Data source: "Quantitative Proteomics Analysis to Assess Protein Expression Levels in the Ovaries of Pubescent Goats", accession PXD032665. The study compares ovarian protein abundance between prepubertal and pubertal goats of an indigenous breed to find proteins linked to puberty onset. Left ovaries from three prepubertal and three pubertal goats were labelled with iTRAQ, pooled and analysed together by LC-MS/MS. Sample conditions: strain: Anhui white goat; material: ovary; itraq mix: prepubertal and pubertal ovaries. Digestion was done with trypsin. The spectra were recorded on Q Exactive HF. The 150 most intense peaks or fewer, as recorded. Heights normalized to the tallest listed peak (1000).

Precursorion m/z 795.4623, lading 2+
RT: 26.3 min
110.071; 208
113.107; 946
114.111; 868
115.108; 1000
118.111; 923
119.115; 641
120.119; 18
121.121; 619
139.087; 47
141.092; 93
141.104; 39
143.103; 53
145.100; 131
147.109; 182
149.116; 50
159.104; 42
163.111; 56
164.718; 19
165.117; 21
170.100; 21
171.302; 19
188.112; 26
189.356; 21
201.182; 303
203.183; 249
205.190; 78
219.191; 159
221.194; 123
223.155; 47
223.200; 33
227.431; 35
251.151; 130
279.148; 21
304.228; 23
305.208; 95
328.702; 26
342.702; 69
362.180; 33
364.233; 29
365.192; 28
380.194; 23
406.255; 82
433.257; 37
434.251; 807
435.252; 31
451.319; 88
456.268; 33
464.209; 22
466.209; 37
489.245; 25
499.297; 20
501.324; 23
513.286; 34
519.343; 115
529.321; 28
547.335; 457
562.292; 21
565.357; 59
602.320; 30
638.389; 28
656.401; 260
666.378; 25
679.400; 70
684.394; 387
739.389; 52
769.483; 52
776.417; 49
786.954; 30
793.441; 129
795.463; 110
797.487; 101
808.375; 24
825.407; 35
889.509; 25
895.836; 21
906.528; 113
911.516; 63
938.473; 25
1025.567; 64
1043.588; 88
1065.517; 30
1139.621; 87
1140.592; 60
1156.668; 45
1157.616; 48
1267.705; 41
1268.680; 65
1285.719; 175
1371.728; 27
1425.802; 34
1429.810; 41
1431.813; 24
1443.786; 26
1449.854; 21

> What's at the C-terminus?
Lysine, written K.

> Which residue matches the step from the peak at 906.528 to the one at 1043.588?
The residue matching the gap of 137.060 is histidine (H), residue mass 137.059.

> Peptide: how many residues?
8 amino acid residues.

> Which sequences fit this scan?
[+304.2054]-ELHLNNNK[+304.2054]
Assignment confidence: 0.99

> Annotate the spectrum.
mz,ion
451.319,y1
565.357,y2
679.400,y3
793.441,y4
906.528,y5
1043.588,y6
1156.668,y7
434.251,b1
547.335,b2
684.394,b3
797.487,b4
911.516,b5
456.268,b5²⁺
1025.567,b6
513.286,b6²⁺
1139.621,b7
776.417,y4-NH3
889.509,y5-NH3
529.321,b2-H2O
666.378,b3-H2O
406.255,a1
519.343,a2
656.401,a3
769.483,a4
786.954,precursor-NH3²⁺
795.463,precursor²⁺
223.155,internal LH-CO
251.151,internal LH
364.233,internal LHL
365.192,internal HLN
110.071,Imm-H
113.107,reporter
114.111,reporter
115.108,reporter
118.111,reporter
119.115,reporter
120.119,reporter
121.121,reporter
435.252,b1 iso1

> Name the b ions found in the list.
b1, b2, b3, b4, b5, b6 and b7.

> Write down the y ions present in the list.
y1, y2, y3, y4, y5, y6 and y7.

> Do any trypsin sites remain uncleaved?
The peptide contains none.